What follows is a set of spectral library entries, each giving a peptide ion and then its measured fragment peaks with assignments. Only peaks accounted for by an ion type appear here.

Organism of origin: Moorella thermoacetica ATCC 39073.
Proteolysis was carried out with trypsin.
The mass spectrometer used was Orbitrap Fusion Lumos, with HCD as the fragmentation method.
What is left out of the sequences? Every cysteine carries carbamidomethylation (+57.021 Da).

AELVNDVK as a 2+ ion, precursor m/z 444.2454
129.102 : 9.7% <y1-18>; 130.087 : 4.9% <y1-17>; 147.113 : 16.9% <y1>; 173.092 : 100.0% <a2>; 185.165 : 16.0% <internal-LV-28>;
186.123 : 4.9% <internal-VN-28>; 201.087 : 68.0% <b2>; 213.160 : 11.6% <internal-LV>; 214.118 : 3.3% <internal-VN>; 215.140 : 3.5% <internal-EL-28>;
225.124 : 1.7% <internal-EL-18>; 228.171 : 3.8% <y2-18>; 230.077 : 12.5% <internal-ND>; 243.134 : 2.2% <internal-EL>; 246.181 : 42.6% <y2>;
314.171 : 9.3% <b3>; 327.203 : 3.5% <internal-LVN>; 329.146 : 37.3% <internal-VND>; 361.211 : 11.1% <y3>; 428.214 : 5.3% <internal-VNDV>;
442.230 : 30.4% <internal-LVND>; 458.225 : 9.1% <y4-17>; 475.251 : 49.3% <y4>; 557.295 : 2.4% <y5-17>; 574.320 : 56.0% <y5>;
670.372 : 2.6% <y6-17>; 687.404 : 91.0% <y6>; 798.437 : 6.6% <y7-18>; 816.448 : 9.2% <y7>
How sure: confident

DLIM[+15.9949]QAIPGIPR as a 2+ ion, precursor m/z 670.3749
175.119 : 50.3% <y1>; 201.124 : 22.8% <a2>; 229.119 : 26.1% <b2>; 272.172 : 22.9% <y2>; 342.203 : 12.2% <b3>;
347.138 : 10.0% <internal-M[+15.9949]QA>; 460.223 : 7.7% <internal-IM[+15.9949]QA>; 539.331 : 100.0% <y5>; 652.418 : 22.4% <y6>; 688.336 : 12.0% <b6>;
723.453 : 29.6% <y7>; 934.550 : 17.5% <y9-64>; 998.551 : 15.9% <y9>
How sure: confident

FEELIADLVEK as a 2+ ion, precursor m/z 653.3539
120.081 : 85.2% <immonium F>; 129.102 : 41.7% <y1-18>; 130.086 : 19.5% <y1-17>; 147.112 : 30.8% <y1>; 249.124 : 100.0% <a2>;
258.145 : 18.6% <y2-18>; 276.155 : 17.7% <y2>; 277.119 : 91.1% <b2>; 300.155 : 24.5% <internal-IAD>; 406.159 : 61.0% <b3>;
674.373 : 71.8% <y6>; 787.460 : 52.2% <y7>; 900.538 : 44.5% <y8>; 1029.584 : 49.8% <y9>
How sure: confident

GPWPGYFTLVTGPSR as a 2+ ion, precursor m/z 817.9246
120.081 : 7.1% <immonium F>; 127.087 : 19.2% <a2>; 136.076 : 17.2% <immonium Y>; 155.082 : 24.6% <b2>; 159.092 : 27.4% <immonium W>;
173.129 : 5.0% <internal-VT-28>; 175.119 : 6.7% <y1>; 201.124 : 8.4% <internal-VT>; 284.139 : 3.1% <internal-PW>; 318.145 : 6.0% <internal-PGY>;
323.149 : 2.7% <b3-18>; 341.161 : 10.1% <b3>; 416.224 : 6.0% <y4>; 517.273 : 10.8% <y5>; 616.342 : 10.3% <y6>;
647.842 : 9.4% <y12^2>; 729.434 : 8.3% <y7>; 830.477 : 18.3% <y8>; 977.545 : 21.9% <y9>; 1140.615 : 8.3% <y10>;
1197.629 : 22.0% <y11>; 1294.678 : 100.0% <y12>; 1480.762 : 10.5% <y13>
How sure: confident

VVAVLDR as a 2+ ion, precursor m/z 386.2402
158.092 : 10.9% <y1-17>; 171.149 : 51.1% <a2>; 175.119 : 97.4% <y1>; 199.144 : 15.4% <b2>; 273.120 : 9.2% <y2-17>;
403.230 : 11.3% <y3>; 502.298 : 14.6% <y4>; 573.336 : 100.0% <y5>; 672.405 : 18.2% <y6>
How sure: confident